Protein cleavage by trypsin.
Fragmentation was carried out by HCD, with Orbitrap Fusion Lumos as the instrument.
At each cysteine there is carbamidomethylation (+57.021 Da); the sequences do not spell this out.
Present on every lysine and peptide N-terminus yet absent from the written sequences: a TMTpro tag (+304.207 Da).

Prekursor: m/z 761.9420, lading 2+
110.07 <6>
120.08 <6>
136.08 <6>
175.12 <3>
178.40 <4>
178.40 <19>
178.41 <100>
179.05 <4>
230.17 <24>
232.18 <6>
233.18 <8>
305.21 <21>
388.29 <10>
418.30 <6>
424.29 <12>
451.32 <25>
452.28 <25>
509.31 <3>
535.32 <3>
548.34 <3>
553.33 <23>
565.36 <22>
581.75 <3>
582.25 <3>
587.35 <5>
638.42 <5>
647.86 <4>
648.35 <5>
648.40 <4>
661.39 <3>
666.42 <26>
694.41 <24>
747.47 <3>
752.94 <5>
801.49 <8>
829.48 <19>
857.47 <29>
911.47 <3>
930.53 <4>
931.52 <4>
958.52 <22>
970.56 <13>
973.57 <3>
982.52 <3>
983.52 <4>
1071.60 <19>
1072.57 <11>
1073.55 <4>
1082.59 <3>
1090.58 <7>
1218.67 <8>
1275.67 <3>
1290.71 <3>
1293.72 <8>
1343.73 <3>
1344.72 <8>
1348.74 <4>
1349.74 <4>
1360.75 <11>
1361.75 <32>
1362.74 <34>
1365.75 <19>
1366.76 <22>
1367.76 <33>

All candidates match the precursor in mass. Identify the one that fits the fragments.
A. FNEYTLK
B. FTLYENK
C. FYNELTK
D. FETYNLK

B, peptide FTLYENK. b and y ions matched: 4 for A, 12 for B, 4 for C and 4 for D.

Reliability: very high
Assigned peaks: 120.08 is imm. F | 136.08 is imm. Y | 305.21 is tag ion | 424.29 is a1 | 451.32 is y1 | 452.28 is b1 | 535.32 is b2-H2O | 548.34 is y2-NH3 | 553.33 is b2 | 565.36 is y2 | 638.42 is a3 | 648.40 is b3-H2O | 666.42 is b3 | 694.41 is y3 | 752.94 is prec-H2O^2 | 801.49 is a4 | 829.48 is b4 | 857.47 is y4 | 930.53 is a5 | 931.52 is a5+i | 958.52 is b5 | 970.56 is y5 | 1071.60 is y6 | 1072.57 is b6